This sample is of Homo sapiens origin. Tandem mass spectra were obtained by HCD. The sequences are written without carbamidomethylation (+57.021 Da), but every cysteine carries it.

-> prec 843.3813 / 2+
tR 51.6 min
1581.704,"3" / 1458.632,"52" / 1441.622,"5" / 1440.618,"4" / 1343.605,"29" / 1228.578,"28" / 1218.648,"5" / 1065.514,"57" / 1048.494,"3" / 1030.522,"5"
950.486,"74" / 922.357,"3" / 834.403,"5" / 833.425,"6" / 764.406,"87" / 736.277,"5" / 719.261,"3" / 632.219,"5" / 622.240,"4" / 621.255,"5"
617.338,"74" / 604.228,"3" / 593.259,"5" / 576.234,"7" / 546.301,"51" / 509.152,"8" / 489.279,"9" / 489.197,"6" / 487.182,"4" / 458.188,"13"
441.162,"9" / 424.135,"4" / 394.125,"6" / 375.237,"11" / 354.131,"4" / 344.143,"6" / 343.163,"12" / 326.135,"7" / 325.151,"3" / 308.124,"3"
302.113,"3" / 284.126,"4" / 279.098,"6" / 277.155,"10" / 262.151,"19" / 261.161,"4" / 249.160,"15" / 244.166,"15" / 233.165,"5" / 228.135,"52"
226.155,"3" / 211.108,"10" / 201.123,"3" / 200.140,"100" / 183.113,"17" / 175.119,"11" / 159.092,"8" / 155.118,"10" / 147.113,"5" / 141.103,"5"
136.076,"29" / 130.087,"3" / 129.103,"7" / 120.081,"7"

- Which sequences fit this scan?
  NLDDYDWFAGNISR, 0.99

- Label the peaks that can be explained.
  a2 = 200.14; y7 = 764.41; y6 = 617.34; y8 = 950.49; y9 = 1065.51; y12 = 1458.63; b2 = 228.14; y5 = 546.30; Y immonium = 136.08; y11 = 1343.61; y10 = 1228.58; y2 = 262.15; internal IS-H2O = 183.11; b4 = 458.19; b3 = 343.16; y1 = 175.12; y3 = 375.24; b2-NH3 = 211.11; b4-NH3 = 441.16; y4 = 489.28; internal DDYD = 509.15; W immonium = 159.09; b3-NH3 = 326.14; F immonium = 120.08; internal LDD = 344.14; internal DDY = 394.13; internal DY = 279.10; b6 = 736.28; a5 = 593.26; b5 = 621.26; y12-H2O isotope = 1441.62; y12-H2O = 1440.62; internal IS = 201.12; b3-H2O = 325.15; b5-NH3 = 604.23; internal DW = 302.11; b6-NH3 = 719.26; y9-NH3 = 1048.49; b7 = 922.36

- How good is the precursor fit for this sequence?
  Error -0.1 ppm vs. calculated m/z 843.3814.